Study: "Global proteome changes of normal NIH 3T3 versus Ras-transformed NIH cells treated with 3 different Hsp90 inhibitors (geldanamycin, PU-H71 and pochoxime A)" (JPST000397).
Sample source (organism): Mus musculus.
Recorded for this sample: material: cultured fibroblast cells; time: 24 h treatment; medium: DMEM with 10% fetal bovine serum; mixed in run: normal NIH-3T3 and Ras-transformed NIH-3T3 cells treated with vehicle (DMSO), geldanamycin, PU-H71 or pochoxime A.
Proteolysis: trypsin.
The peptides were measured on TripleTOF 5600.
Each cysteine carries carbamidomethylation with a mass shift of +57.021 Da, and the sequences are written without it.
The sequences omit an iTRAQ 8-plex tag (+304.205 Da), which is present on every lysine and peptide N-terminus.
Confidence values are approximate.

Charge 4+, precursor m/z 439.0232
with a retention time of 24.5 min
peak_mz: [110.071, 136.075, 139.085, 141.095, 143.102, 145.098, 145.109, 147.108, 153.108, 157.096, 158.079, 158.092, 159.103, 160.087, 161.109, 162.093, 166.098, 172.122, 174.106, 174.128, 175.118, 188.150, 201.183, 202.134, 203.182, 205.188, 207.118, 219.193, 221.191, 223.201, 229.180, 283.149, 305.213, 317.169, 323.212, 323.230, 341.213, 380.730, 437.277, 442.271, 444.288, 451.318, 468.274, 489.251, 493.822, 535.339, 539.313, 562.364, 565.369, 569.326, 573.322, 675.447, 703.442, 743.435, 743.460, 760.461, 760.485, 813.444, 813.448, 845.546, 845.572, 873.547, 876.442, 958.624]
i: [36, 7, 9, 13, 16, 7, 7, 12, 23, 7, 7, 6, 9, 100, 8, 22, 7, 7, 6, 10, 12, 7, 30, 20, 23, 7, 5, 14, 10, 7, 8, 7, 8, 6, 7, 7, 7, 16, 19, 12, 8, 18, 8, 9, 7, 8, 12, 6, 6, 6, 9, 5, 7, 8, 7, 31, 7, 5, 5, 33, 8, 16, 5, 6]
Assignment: REIGILTTNK
Estimated confidence: secure
Not ruled out: -
Elemental formula: C63[13C]14H137N21[15N]2O22
Calculated monoisotopic mass: 1752.0719 Da
Explained intensity: 21%
Backbone bonds with an ion: 6 of 9
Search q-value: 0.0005
Neutral mass: 1752.064 Da
Fragment annotation: {"tag ion": 305.213, "b4++": 380.730, "b5++": 437.277, "y1+": 451.318, "b6++": 493.822, "b7-H2O++": 535.339, "a2+": 562.364, "y2+": 565.369, "b2-NH3+": 573.322, "a3+": 675.447, "b3+": 703.442, "b4-NH3+": 743.435, "b4+": 760.461, "b5+": 873.547}